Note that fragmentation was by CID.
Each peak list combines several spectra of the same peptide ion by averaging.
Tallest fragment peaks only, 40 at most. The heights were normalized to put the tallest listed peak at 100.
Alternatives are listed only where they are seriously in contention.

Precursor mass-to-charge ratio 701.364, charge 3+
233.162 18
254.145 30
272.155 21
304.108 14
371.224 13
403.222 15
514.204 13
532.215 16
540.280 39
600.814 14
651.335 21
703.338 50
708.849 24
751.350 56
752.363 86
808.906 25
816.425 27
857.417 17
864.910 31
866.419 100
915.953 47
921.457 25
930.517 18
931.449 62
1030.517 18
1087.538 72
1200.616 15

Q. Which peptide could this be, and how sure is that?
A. ASLVDLSDTLGVDLYHVER
Match confidence: confident

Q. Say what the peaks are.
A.
| m/z | ion |
|---|---|
| 254.145 | b3-H2O |
| 272.155 | b3 |
| 304.108 | int(SDT) |
| 371.224 | b4 |
| 403.222 | y3 |
| 540.280 | y4 |
| 600.814 | y10(2+) |
| 651.335 | y11(2+) |
| 703.338 | y5 |
| 708.849 | y12(2+) |
| 752.363 | y13(2+) |
| 808.906 | y14(2+) |
| 816.425 | y6 |
| 857.417 | y15-H2O(2+) |
| 866.419 | y15(2+) |
| 915.953 | y16(2+) |
| 931.449 | y7 |
| 1030.517 | y8 |
| 1087.538 | y9 |
| 1200.616 | y10 |

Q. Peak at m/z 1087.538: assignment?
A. Ion y9 is the peak at m/z 1087.538: the last 9 residues (GVDLYHVER), charge 1+.

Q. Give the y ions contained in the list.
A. y3, y4, y5, y6, y7, y8, y9, y10, y11, y12, y13, y14, y15 and y16.

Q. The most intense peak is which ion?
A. m/z 866.419 is due to y15(2+), that is, the last 15 residues (DLSDTLGVDLYHVER), charge 2+.

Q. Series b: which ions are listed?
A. b3 and b4.